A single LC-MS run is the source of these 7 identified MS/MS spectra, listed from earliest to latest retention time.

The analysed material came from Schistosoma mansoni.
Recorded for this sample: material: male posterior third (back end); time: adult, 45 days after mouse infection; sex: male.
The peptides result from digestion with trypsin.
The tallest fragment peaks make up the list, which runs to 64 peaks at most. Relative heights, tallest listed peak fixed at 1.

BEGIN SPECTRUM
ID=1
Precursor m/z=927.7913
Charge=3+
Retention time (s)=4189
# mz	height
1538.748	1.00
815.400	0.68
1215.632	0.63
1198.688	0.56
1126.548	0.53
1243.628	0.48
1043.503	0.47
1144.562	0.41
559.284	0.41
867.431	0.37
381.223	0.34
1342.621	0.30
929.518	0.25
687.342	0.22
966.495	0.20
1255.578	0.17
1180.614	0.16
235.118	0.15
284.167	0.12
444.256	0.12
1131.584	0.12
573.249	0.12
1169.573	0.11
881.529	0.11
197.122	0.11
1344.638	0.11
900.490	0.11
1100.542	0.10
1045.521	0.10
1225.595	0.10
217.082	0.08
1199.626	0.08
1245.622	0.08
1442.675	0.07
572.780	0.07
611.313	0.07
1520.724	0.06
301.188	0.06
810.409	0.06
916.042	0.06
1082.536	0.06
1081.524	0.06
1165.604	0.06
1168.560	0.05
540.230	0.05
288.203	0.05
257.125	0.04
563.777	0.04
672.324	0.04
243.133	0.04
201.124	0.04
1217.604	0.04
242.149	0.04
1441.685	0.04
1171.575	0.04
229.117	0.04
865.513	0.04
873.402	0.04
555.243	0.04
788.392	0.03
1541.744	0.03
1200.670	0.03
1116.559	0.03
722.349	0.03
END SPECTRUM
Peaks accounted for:
m/z 284.17: y2 +HK
m/z 381.22: y3 +P
m/z 611.31: y5 +TE
m/z 810.41: y7 +AQ
m/z 867.43: y8 +G
m/z 966.50: y9 +V
m/z 1081.52: y10 +D
m/z 1168.56: y11 +S
m/z 1255.58: y12 +S
m/z 1342.62: y13 +S
m/z 1441.69: y14 +V
m/z 1538.75: y15 +P
m/z 1169.57: y22++
m/z 444.26: b4
m/z 559.28: b5 +D
m/z 687.34: b6 +Q
m/z 815.40: b7 +Q
m/z 1043.50: b9 +ID
m/z 1144.56: b10 +T
m/z 572.78: b10++
m/z 1243.63: b11 +V
m/z 722.35: y6-NH3
m/z 1520.72: y15-H2O
m/z 1126.55: b10-H2O
m/z 563.78: b10-H2O++
m/z 1116.56: a10
m/z 1215.63: a11
m/z 201.12: int. TV
m/z 217.08: int. DT
m/z 229.12: int. ID
m/z 235.12: int. PH
m/z 242.15: int. QI
m/z 257.13: int. QQ
m/z 573.25: int. PVSSSD
m/z 1082.54: y10 M+1
Interpretation: RSTVDQQIDTVPVSSSDVGAQTEPHK
Posterior probability: 99%
Elemental formula: C115H189N35O45; Precursor error: -2.0 ppm; Explained intensity: 74%; Neutral mass: 2780.352 Da

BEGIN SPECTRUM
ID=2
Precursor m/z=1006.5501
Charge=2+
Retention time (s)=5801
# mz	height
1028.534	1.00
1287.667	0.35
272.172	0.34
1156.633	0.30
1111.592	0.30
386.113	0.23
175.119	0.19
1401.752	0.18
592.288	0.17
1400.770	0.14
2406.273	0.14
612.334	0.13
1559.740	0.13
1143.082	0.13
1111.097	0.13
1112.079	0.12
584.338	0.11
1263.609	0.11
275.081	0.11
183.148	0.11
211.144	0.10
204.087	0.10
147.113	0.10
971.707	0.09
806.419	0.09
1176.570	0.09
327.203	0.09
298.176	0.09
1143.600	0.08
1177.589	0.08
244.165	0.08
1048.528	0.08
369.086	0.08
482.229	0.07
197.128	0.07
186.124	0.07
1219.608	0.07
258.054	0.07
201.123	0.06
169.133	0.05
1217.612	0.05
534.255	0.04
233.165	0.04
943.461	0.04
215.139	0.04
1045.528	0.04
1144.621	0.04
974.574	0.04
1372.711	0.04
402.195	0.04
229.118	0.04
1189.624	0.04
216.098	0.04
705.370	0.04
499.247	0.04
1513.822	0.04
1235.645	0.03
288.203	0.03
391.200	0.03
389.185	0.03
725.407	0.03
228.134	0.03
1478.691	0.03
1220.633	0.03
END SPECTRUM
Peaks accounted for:
m/z 175.12: y1 +R
m/z 272.17: y2 +P
m/z 1028.53: y10
m/z 1156.63: y11 +K
m/z 1287.67: y12 +M
m/z 1400.77: y13 +L
m/z 1513.82: y14 +L
m/z 211.14: b2 +PL
m/z 298.18: b3 +S
m/z 499.25: b5 +SN
m/z 612.33: b6 +L
m/z 725.41: b7 +L
m/z 482.23: b5-NH3
m/z 183.15: a2
m/z 584.34: a6
m/z 169.13: int. PV-CO
m/z 197.13: int. PV
m/z 201.12: int. LS
m/z 228.13: int. NL
m/z 229.12: int. VE
m/z 402.20: int. LSSN
Interpretation: PLSSNLLMKPVASSSVEPR
Posterior probability: 99%
Elemental formula: C87H150N24O28S; Precursor error: +4.2 ppm; Explained intensity: 48%; Neutral mass: 2011.086 Da

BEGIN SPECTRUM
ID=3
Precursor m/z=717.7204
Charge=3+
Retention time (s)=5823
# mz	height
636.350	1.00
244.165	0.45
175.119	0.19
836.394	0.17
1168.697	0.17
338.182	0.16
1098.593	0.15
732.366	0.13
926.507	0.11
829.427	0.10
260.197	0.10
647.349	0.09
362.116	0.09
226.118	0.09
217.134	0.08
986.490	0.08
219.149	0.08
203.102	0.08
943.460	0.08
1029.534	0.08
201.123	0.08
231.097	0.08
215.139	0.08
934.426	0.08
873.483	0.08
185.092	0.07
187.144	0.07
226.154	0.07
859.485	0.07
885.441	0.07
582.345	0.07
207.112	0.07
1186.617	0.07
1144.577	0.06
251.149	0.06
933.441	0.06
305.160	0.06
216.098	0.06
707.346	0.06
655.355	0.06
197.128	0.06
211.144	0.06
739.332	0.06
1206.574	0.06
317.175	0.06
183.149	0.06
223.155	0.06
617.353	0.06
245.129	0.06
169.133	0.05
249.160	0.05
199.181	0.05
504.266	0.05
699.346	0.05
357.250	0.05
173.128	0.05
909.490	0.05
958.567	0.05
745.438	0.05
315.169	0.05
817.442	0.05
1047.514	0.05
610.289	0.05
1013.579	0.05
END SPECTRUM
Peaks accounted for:
m/z 260.20: y2 +IK
m/z 504.27: y4 +DE
m/z 617.35: y5 +I
m/z 745.44: y6 +K
m/z 859.49: y7 +N
m/z 958.57: y8 +V
m/z 1168.70: y10 +PL
m/z 636.35: y17+++
m/z 245.13: b2 +FP
m/z 836.39: b8-H2O
m/z 217.13: a2
Interpretation: FPSAVTHNEPLVNKIDEIK
Posterior probability: 90%
Elemental formula: C97H155N25O30; Precursor error: +1.0 ppm; Explained intensity: 30%; Neutral mass: 2150.139 Da
Likely interfering peptide: TELTTDIYSKPEVTSGYTTETEHIR (4+, m/z 718.60): y1 175.12, b2 231.10, y5 655.36, y7 885.44, y8 986.49, y10 1206.57

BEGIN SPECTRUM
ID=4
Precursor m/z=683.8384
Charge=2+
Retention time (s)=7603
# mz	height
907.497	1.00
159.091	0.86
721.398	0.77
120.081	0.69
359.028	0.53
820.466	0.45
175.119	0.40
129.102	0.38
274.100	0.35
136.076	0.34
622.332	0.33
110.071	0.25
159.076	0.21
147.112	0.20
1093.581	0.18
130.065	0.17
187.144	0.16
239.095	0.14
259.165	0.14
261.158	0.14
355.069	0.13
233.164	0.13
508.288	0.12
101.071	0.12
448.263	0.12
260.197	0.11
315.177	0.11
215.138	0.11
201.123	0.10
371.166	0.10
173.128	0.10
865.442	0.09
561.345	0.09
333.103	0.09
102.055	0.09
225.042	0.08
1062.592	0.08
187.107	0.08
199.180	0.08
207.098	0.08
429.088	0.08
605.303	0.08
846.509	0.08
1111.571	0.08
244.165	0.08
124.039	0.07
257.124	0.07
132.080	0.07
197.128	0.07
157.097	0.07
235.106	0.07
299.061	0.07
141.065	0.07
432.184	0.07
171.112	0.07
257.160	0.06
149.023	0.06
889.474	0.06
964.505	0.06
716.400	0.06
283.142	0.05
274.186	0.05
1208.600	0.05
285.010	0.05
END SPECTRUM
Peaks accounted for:
m/z 175.12: y1 +R
m/z 274.19: y2 +V
m/z 508.29: y4 +SF
m/z 622.33: y5 +N
m/z 721.40: y6 +V
m/z 820.47: y7 +V
m/z 907.50: y8 +S
m/z 1093.58: y9 +W
m/z 1208.60: y10 +D
m/z 159.08: b2 +TG
m/z 274.10: b3 +D
m/z 257.16: y2-NH3
m/z 605.30: y5-NH3
m/z 889.47: y8-H2O
m/z 141.07: b2-H2O
m/z 187.11: int. SV
m/z 235.11: int. SF
m/z 120.08: Imm-F
m/z 159.09: Imm-W
Interpretation: TGDWSVVNSFVR
Posterior probability: 99%
Elemental formula: C61H91N17O19; Precursor error: -4.0 ppm; Explained intensity: 52%; Neutral mass: 1365.662 Da

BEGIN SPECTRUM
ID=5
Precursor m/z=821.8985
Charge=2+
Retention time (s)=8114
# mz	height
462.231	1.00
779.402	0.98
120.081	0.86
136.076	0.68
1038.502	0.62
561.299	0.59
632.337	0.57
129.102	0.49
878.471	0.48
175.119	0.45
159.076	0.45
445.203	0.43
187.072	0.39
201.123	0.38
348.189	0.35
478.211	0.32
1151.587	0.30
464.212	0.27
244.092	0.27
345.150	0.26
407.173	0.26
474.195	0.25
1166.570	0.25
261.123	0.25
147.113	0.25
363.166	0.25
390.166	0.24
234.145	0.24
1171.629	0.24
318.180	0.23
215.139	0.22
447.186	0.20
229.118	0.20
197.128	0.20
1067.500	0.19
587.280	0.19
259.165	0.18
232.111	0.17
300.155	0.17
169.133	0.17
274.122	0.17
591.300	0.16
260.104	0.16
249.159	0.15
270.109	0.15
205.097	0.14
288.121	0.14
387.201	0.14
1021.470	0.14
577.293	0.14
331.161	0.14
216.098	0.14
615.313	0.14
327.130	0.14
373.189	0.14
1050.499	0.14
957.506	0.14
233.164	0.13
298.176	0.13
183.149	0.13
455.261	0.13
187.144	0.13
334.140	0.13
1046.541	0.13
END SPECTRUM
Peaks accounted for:
m/z 147.11: y1 +K
m/z 234.15: y2 +S
m/z 348.19: y3 +N
m/z 462.23: y4 +N
m/z 561.30: y5 +V
m/z 632.34: y6 +A
m/z 779.40: y7 +F
m/z 878.47: y8 +V
m/z 1038.50: y9 +C(+57.02)
m/z 1151.59: y10 +L
m/z 159.08: b2 +TG
m/z 288.12: b3 +E
m/z 129.10: y1-H2O
m/z 331.16: y3-NH3
m/z 445.20: y4-NH3
m/z 615.31: y6-NH3
m/z 1021.47: y9-NH3
m/z 270.11: b3-H2O
m/z 327.13: b4-H2O
m/z 474.20: b5-H2O
m/z 587.28: b6-H2O
m/z 187.07: int. GE
m/z 205.10: int. GF
m/z 232.11: int. C(+57.02)V-CO
m/z 244.09: int. GEG
m/z 260.10: int. C(+57.02)V
m/z 274.12: int. LC(+57.02)
m/z 318.18: int. GFL
m/z 334.14: int. EGF
m/z 373.19: int. LC(+57.02)V
m/z 407.17: int. C(+57.02)VF
m/z 478.21: int. GFLC(+57.02)
m/z 120.08: Imm-F
Interpretation: TGEGFLC(+57.02)VFAVNNSK
Posterior probability: 99%
Elemental formula: C72H111N19O23S; Precursor error: +0.2 ppm; Explained intensity: 63%; Neutral mass: 1641.782 Da

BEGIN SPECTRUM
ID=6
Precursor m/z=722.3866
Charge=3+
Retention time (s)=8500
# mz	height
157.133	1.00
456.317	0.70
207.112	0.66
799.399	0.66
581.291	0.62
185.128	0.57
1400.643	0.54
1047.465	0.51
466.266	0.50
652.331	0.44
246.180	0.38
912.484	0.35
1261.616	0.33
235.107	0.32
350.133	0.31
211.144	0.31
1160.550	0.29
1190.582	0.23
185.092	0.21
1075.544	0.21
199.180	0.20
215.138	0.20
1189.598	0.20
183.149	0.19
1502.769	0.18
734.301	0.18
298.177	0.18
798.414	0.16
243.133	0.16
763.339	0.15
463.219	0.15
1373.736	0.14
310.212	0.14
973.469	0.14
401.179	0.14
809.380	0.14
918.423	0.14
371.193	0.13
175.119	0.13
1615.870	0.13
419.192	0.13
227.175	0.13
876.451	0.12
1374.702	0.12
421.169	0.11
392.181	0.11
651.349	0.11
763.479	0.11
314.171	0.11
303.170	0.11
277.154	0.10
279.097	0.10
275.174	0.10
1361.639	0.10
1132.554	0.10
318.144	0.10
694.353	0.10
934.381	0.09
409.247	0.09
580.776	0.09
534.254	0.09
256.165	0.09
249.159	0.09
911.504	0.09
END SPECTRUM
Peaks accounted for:
m/z 246.18: y2 +VK
m/z 456.32: y4 +PL
m/z 763.48: y7 +HGI
m/z 1189.60: y10 +C(+57.02)HE
m/z 1373.74: y12 +AL
m/z 1502.77: y13 +E
m/z 1615.87: y14 +I
m/z 235.11: b2 +AY
m/z 318.14: b3-H2O
m/z 419.19: b4-H2O
m/z 207.11: a2
m/z 310.21: int. PLV
m/z 314.17: int. IEA
Interpretation: AYTTLIEALC(+57.02)HEHGIPLVK
Posterior probability: 90%
Elemental formula: C98H157N25O28S; Precursor error: +1.3 ppm; Explained intensity: 22%; Neutral mass: 2164.138 Da

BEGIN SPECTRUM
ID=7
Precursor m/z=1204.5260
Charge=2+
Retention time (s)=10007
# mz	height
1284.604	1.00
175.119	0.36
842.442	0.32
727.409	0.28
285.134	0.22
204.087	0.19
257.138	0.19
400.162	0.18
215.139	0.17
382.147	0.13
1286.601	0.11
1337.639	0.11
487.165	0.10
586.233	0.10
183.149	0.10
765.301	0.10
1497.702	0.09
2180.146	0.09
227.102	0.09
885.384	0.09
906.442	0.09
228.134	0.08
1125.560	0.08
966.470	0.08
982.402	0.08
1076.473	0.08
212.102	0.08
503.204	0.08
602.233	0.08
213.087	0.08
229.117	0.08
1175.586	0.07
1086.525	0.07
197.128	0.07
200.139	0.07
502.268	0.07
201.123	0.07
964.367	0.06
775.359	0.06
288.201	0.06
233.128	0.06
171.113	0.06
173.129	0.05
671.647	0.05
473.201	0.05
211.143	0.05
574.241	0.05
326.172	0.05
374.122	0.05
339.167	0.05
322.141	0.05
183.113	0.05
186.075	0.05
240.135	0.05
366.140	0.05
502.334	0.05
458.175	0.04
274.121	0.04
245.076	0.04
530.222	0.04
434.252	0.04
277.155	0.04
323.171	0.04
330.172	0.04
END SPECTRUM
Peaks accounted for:
m/z 175.12: y1 +R
m/z 727.41: y5
m/z 842.44: y6 +D
m/z 1086.53: y8 +ED
m/z 1284.60: y10 +PT
m/z 285.13: b2 +HF
m/z 400.16: b3 +D
m/z 602.23: b5 +MA
m/z 765.30: b6 +Y
m/z 382.15: b3-H2O
m/z 257.14: a2
m/z 574.24: a5
m/z 201.12: int. DI-CO
m/z 213.09: int. PD
m/z 229.12: int. DI
m/z 245.08: int. ED
m/z 277.16: int. IY
Interpretation: HFDMAYFPDPTEDDIYIYR
Posterior probability: 99%
Elemental formula: C112H150N24O34S; Precursor error: -3.8 ppm; Explained intensity: 49%; Neutral mass: 2407.037 Da